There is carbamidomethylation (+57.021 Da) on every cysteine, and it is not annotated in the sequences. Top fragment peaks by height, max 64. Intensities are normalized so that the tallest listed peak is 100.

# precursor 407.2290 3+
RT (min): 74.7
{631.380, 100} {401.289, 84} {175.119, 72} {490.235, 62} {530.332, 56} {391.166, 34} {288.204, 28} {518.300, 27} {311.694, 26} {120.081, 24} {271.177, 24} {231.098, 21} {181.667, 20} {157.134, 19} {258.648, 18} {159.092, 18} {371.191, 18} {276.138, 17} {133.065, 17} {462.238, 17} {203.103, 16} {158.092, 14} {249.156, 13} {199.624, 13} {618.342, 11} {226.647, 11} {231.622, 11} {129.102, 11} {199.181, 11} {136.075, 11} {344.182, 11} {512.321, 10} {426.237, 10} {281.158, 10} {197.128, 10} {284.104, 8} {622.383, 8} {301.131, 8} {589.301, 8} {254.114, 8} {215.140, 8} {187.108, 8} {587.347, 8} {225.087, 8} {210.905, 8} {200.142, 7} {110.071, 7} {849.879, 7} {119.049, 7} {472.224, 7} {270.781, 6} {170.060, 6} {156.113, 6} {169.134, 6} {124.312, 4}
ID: M[Oxidation]KDVVTELLR, very strong
Mods: oxidation on M1
Formula: C52H94N14O17S
Monoisotopic mass: 1218.6642 Da
Intensity explained: 58%
Bonds covered: 8 of 9
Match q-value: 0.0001
Protein: Antitoxin VapB41 (vapB41, P9WJ21)
Position in protein: 26-35
Measured neutral mass: 1218.665 Da
What each peak is: 175.119 -> y1, 288.204 -> y2, 401.289 -> y3, 530.332 -> y4, 631.380 -> y5, 276.138 -> b2, 391.166 -> b3, 490.235 -> b4, 589.301 -> b5, 158.092 -> y1-NH3, 271.177 -> y2-NH3, 512.321 -> y4-H2O, 426.237 -> b4-CH4SO, 472.224 -> b4-H2O, 462.238 -> a4, 203.103 -> internal-TE-CO, 231.098 -> internal-TE, 344.182 -> internal-TEL

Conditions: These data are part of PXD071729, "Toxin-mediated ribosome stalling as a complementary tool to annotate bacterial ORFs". Sample organism: Mycobacterium tuberculosis H37Rv. The proteins were cleaved with trypsin. Instrument = Orbitrap Eclipse.